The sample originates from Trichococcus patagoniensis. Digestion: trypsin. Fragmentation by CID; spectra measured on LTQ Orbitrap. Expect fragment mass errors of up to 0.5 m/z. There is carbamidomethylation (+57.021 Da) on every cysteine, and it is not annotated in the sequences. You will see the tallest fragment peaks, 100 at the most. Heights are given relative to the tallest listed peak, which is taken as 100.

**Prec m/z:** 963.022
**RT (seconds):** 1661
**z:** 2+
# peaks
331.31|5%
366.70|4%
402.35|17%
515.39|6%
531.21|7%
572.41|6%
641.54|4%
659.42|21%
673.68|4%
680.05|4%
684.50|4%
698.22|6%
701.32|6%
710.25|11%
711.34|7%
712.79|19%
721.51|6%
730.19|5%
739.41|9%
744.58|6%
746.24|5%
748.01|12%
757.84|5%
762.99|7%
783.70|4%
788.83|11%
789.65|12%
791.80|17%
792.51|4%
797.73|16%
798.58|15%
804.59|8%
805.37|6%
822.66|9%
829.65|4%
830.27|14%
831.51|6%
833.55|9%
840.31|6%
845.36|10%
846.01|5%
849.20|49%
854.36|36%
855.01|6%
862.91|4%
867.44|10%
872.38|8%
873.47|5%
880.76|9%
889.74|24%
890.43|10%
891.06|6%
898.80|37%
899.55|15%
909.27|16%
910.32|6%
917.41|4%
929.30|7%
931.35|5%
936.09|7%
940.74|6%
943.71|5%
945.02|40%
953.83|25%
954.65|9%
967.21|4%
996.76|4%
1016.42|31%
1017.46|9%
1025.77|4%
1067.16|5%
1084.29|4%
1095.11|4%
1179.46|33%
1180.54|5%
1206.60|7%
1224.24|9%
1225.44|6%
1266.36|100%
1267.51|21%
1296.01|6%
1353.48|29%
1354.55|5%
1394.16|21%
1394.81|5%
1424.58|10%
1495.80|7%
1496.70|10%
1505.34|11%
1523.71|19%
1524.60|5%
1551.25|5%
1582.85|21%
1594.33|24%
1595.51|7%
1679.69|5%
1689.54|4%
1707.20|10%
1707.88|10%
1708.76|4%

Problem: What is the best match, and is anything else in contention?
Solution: {"KVDSTKSYSVEEAVALAK": 0.99}

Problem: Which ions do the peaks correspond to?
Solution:
1266.36,y12+
849.20,y16++
898.80,y17++
854.36,b16++
1179.46,y11+
1016.42,y10+
1353.48,b12+
953.83,p-H2O++
889.74,b17++ or y17-H2O++
1267.51,y12+ M+1
1582.85,y15+
659.42,b6+
712.79,b13++
1523.71,b14+
791.80,y15++
402.35,y4+
797.73,b15++
909.27,b8+
830.27,y8+
1424.58,b13+
1707.88,b16+
1224.24,b11+
1017.46,y10+ M+1
739.41,y14-H2O++
531.21,b5+
929.30,y9+
572.41,y6+
701.32,y7+
910.32,b8+ M+1
1354.55,b12+ M+1
1180.54,y11+ M+1
1524.60,b14+ M+1
746.24,b7+
1708.76,b16+ M+1

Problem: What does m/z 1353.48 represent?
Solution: The identity of the m/z 1353.48 peak is b12+: the first 12 residues (KVDSTKSYSVEE), charge 1+.

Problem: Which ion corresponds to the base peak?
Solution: m/z 1266.36 is identified as y12+, representing the last 12 residues (SYSVEEAVALAK), charge 1+.

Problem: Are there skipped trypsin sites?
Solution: Uncut after K1 and K6; total 2.

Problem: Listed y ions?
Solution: y4, y6, y7, y8, y9, y10, y11, y12, y15, y16 and y17.